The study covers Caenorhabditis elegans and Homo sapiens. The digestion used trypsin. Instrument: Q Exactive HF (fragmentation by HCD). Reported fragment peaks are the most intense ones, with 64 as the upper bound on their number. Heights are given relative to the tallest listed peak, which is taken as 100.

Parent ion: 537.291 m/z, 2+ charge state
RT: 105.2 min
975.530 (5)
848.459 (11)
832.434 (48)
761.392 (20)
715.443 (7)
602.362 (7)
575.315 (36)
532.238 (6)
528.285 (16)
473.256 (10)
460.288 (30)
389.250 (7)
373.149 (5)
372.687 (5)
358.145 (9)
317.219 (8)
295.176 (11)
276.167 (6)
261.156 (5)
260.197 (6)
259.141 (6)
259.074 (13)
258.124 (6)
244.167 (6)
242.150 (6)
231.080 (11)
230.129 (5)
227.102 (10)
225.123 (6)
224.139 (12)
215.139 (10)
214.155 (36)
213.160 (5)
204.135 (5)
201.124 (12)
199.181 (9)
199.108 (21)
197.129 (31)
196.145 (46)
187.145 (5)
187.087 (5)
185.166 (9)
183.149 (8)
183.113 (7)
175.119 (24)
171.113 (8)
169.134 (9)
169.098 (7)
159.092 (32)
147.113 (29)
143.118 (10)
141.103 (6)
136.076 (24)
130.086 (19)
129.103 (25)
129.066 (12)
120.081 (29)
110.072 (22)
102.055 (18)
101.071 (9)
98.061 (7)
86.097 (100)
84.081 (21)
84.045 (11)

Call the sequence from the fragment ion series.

The precursor is at m/z 537.291, its charge is 2+, and its neutral mass is 1072.567 Da.

The y-ion series, read from the C-terminus, with a start of 19.018 (water plus a proton):
y1 175.119: +156.101 = R
y2 276.167: +101.048 = T
y3 389.250: +113.083 = L/I
y4 460.288: +71.038 = A
y5 575.315: +115.027 = D
y6 761.392: +186.077 = W
y7 832.434: +71.042 = A
Remaining mass between the last y ion and MH+: 241.14 = possibly L/I + Q

Combined: [gap 241.14]AWDALTR. These steps give only the mass of each gap. Any L could be I.

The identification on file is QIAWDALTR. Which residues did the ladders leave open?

241.14: QI, 241.143 by calculation
Its calculated mass is 1072.567 Da, and the precursor gives 1072.567.

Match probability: 99%
Fragment matches: [(84.05, "imm Q-NH3"), (86.10, "imm L/I"), (101.07, "a1"), (159.09, "imm W"), (175.12, "y1"), (187.15, "internal LT-CO"), (197.13, "internal LT-H2O"), (214.16, "a2"), (215.14, "internal LT"), (224.14, "b2-H2O"), (225.12, "b2-NH3"), (230.13, "internal AW-CO"), (242.15, "b2"), (258.12, "internal AW"), (259.14, "y2-NH3"), (276.17, "y2"), (295.18, "b3-H2O"), (372.69, "y6-NH3^2+"), (373.15, "internal AWD"), (389.25, "y3"), (460.29, "y4"), (473.26, "y8^2+"), (528.29, "precursor-H2O^2+"), (575.32, "y5"), (761.39, "y6"), (832.43, "y7")]